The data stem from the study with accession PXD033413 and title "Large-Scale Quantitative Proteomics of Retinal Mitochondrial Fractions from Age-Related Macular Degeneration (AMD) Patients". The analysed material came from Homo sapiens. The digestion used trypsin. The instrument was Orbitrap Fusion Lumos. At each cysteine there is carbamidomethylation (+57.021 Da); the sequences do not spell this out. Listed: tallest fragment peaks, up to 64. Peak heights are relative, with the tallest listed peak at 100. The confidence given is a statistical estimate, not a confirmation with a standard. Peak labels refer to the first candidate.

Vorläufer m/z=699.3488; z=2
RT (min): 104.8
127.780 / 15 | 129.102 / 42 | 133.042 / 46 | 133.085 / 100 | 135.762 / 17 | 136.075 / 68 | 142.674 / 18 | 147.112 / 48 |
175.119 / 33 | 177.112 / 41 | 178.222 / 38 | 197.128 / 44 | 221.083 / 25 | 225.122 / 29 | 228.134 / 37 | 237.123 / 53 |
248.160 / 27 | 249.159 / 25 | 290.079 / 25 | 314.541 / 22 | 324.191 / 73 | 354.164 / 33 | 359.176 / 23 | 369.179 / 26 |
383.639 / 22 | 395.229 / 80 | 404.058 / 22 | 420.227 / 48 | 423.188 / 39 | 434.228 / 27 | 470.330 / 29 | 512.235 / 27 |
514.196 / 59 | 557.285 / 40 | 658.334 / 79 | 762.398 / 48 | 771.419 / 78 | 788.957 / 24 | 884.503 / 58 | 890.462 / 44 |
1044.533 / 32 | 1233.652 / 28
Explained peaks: 147.112 (y1); 420.227 (y3); 557.285 (y4); 658.334 (y5); 771.419 (y6); 884.503 (y7); 1044.533 (y8); 225.122 (b2); 354.164 (b3); 514.196 (b4); 129.102 (y1-H2O); 197.128 (a2); 133.042 (imm. C(cam))
Call: [-17.0265]-QLECLLTHCIK
Estimated probability: 0.99
Molecular formula: C60H100N16O18S2
Precursor mass error: -0.9 ppm
Matched intensity: 38%
Backbone bonds with an ion: 8 of 10
Protein: N-acetylglucosamine-1-phosphotransferase subunits alpha/beta (GNPTAB, Q3T906)
Location: 125-135
Neutral mass: 1396.683 Da